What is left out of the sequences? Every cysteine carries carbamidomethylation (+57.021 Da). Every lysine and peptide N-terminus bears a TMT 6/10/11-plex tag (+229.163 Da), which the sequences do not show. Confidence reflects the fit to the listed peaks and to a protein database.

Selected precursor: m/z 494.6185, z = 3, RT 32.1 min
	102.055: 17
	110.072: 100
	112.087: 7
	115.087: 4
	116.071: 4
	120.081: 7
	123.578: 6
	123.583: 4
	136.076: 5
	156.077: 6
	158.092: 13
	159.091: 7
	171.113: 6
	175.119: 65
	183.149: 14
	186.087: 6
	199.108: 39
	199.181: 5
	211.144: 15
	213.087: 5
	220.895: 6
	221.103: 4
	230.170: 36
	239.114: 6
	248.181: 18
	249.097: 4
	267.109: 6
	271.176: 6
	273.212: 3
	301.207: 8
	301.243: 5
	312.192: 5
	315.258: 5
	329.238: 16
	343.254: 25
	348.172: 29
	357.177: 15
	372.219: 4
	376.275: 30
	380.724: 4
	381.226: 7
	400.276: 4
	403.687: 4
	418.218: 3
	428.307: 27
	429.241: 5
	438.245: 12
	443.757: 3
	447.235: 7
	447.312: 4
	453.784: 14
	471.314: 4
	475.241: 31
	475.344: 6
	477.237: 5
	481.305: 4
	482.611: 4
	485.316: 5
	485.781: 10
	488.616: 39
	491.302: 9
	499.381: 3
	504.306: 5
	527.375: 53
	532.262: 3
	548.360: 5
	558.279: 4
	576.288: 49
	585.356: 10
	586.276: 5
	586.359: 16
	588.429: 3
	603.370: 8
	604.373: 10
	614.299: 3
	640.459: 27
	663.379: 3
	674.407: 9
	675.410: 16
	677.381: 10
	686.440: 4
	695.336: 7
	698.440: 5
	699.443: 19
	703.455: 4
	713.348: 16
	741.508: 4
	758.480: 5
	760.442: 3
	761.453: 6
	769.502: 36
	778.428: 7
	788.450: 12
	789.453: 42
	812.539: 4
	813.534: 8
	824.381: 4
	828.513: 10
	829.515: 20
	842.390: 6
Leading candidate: VVVLEHTGGWR, probability 0.99
Chemical formula: C65[13C]4H109N18[15N]O17
Monoisotopic mass: 1480.8353 Da
Matched intensity: 53%
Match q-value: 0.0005
Measured neutral mass: 1480.834 Da
Stretches of unproven order: G9-W10
Assignments: 102.055 [immonium E], 110.072 [immonium H], 112.087 [immonium R-17], 158.092 [y1-17], 159.091 [immonium W], 175.119 [y1], 221.103 [int HT-18], 230.170 [intact tag], 239.114 [int HT], 249.097 [int EH-18], 267.109 [int EH], 301.243 [a1], 329.238 [b1], 348.172 [y6-18^2], 357.177 [y6^2], 418.218 [y3], 428.307 [b2], 453.784 [b6^2], 475.241 [y4], 488.616 [precursor-18^3], 499.381 [a3], 504.306 [b7^2], 527.375 [b3], 558.279 [y5-18], 576.288 [y5], 640.459 [b4], 695.336 [y6-18], 713.348 [y6], 741.508 [a5], 769.502 [b5], 824.381 [y7-18], 842.390 [y7]

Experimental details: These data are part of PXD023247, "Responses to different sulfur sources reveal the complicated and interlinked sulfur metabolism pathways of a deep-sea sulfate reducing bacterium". The sample was taken from Oceanidesulfovibrio marinus. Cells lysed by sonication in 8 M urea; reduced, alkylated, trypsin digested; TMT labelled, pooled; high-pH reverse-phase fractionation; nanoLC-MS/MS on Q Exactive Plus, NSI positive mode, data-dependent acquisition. The proteins were cleaved with trypsin. Instrument and fragmentation method: Q Exactive Plus, HCD.